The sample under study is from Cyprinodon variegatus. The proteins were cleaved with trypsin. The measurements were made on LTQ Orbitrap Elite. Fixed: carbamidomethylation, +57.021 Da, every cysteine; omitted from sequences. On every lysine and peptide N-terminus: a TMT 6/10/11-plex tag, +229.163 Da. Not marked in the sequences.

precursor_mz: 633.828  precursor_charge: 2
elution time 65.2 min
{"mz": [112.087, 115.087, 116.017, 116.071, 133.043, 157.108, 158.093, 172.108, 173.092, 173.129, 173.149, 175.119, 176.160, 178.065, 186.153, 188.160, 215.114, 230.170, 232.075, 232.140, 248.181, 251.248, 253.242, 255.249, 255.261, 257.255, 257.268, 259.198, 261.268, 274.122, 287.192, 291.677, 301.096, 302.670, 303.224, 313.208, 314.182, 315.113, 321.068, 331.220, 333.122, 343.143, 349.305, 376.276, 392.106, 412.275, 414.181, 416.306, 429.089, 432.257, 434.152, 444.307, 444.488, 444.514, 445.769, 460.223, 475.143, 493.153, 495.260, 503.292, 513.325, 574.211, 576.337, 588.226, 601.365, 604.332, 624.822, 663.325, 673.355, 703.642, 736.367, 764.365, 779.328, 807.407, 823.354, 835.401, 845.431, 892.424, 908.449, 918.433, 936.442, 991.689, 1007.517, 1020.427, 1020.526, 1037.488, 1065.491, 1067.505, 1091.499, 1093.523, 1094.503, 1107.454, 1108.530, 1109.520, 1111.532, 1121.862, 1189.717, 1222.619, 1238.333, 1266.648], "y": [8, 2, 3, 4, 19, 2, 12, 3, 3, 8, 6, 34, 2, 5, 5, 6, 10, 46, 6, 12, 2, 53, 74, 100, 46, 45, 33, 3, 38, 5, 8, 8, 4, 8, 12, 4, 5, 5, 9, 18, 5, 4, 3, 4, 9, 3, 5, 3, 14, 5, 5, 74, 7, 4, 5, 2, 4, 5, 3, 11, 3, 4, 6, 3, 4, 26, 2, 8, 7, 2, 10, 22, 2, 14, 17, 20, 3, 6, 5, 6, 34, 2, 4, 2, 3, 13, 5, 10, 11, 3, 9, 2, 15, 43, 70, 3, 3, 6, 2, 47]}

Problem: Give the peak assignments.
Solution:
| m/z | ion |
|---|---|
| 444.307 | b2+ |
| 1266.648 | precursor+ |
| 230.170 | intact tag |
| 175.119 | y1+ |
| 936.442 | b6+ |
| 604.332 | b3+ |
| 764.365 | b4+ |
| 835.401 | b5+ |
| 133.043 | immonium C(cam) |
| 331.220 | b1+ |
| 823.354 | y7+ |
| 807.407 | a5+ |
| 158.093 | y1-NH3+ |
| 303.224 | a1+ |
| 232.140 | y2+ |
| 503.292 | y5+ |
| 736.367 | a4+ |
| 215.114 | y2-NH3+ |
| 392.106 | int(CCA) |
| 663.325 | y6+ |
| 112.087 | immonium R-NH3 |
| 918.433 | b6-H2O+ |
| 576.337 | a3+ |
| 432.257 | y4+ |
| 333.122 | int(CAT) |
| 315.113 | int(CAT-H2O) |
| 908.449 | a6+ |
| 434.152 | int(LCC) |
| 493.153 | int(CCAT) |
| 314.182 | y3-NH3+ |
| 416.306 | a2+ |
| 157.108 | y1-H2O+ |
| 624.822 | precursor-H2O++ |

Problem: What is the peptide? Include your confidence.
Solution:
- TLCCATVGR (secure, 99%)

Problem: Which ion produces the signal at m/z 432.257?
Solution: The peak at m/z 432.257 belongs to y4+, i.e. the last 4 residues (TVGR), charge 1+.

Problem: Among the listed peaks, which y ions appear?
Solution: y1, y2, y4, y5, y6 and y7.